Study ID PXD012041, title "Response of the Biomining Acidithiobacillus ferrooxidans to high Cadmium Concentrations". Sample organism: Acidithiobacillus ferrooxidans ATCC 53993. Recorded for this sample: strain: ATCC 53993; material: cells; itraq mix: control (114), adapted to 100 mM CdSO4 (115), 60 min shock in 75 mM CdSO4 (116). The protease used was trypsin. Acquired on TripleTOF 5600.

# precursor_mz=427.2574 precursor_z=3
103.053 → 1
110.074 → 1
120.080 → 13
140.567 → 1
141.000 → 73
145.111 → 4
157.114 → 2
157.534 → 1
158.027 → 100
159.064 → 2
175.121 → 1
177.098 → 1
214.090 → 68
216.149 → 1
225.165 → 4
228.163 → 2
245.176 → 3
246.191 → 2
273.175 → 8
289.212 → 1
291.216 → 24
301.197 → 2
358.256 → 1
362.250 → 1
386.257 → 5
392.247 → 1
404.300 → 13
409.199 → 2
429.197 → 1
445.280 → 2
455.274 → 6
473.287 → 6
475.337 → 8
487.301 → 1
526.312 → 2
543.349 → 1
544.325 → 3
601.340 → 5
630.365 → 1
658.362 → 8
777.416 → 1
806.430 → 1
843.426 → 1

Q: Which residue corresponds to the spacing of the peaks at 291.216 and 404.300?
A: Gap: 113.084 | Match: leucine or isoleucine (L/I) | Residue mass: 113.084

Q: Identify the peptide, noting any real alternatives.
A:
* (+144.10)-QLSAGGFALK(+144.10): 99%

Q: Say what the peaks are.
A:
- 120.080: immonium F
- 145.111: tag ion
- 245.176: a1
- 291.216: y1
- 358.256: a2
- 386.257: b2
- 404.300: y2
- 455.274: b3-H2O
- 473.287: b3
- 475.337: y3
- 526.312: b4-H2O
- 544.325: b4
- 601.340: b5
- 658.362: b6

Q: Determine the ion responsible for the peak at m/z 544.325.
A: The signal at m/z 544.325 is annotated b4: the first 4 residues (QLSA), charge 1+.